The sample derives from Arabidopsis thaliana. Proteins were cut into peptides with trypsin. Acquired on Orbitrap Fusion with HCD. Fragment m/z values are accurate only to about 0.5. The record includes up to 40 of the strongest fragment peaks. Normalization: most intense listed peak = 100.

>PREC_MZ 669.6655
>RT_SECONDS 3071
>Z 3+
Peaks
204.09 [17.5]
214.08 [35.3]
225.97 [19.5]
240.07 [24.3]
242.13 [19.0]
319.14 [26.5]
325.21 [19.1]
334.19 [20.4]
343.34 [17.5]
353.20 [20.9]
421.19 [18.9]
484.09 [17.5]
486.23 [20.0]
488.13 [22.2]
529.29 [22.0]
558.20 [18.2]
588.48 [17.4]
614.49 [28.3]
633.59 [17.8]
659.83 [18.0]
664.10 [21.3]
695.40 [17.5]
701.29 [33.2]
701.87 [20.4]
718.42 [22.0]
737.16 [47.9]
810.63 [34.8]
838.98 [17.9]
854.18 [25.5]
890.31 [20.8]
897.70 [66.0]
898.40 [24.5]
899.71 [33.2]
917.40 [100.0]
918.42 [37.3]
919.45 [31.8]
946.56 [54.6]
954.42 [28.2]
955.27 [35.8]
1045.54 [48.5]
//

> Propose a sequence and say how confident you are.
VNSSFADLQKPQMELDGK
Posterior probability: 99%
Could also be: none close

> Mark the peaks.
204.09 -> y2, 214.08 -> b2, 319.14 -> y3, 701.29 -> y12^2, 737.16 -> y13^2, 810.63 -> y14^2, 854.18 -> y15^2, 897.70 -> y16^2, 917.40 -> y8, 918.42 -> y8 M+1, 954.42 -> y17^2, 1045.54 -> y9

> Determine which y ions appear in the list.
y2, y3, y8, y9, y12, y13, y14, y15, y16 and y17.

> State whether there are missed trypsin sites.
None.

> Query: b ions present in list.
b2.

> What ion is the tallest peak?
The peak at m/z 917.40 is assigned to y8, which represents the last 8 residues (PQMELDGK), charge 1+.